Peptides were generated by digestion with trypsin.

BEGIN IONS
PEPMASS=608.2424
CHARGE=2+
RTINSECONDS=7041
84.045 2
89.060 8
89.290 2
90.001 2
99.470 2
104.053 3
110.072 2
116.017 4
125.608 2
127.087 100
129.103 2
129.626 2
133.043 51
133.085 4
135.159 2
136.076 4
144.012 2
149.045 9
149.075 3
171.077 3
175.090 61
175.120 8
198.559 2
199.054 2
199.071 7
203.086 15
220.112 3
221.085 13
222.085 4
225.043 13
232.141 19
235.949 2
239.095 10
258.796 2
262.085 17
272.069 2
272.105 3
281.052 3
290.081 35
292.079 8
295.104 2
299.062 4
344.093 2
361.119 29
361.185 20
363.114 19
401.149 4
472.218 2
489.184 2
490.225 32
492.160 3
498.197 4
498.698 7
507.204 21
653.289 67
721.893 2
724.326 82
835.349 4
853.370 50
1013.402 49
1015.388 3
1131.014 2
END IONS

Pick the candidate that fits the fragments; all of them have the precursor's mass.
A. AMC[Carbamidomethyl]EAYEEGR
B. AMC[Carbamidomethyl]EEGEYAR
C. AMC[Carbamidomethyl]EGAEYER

Choice A, AMC[Carbamidomethyl]EAYEEGR. The b and y ion matches total 12 for A, 8 for B and 8 for C.

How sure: confident, 99%
Peak assignments:
imm E-18 84.045
imm M 104.053
imm C(cam) 133.043
imm Y 136.076
a2 175.090
y1 175.120
b2 203.086
y2 232.141
internal C[Carbamidomethyl]E-28 262.085
internal C[Carbamidomethyl]E-18 272.069
internal C[Carbamidomethyl]E 290.081
internal MC[Carbamidomethyl] 292.079
internal C[Carbamidomethyl]EA 361.119
y3 361.185
b3 363.114
y4-18 472.218
y4 490.225
b4 492.160
y8-18^2+ 498.197
y8^2+ 507.204
y5 653.289
y6 724.326
y7 853.370
y8 1013.402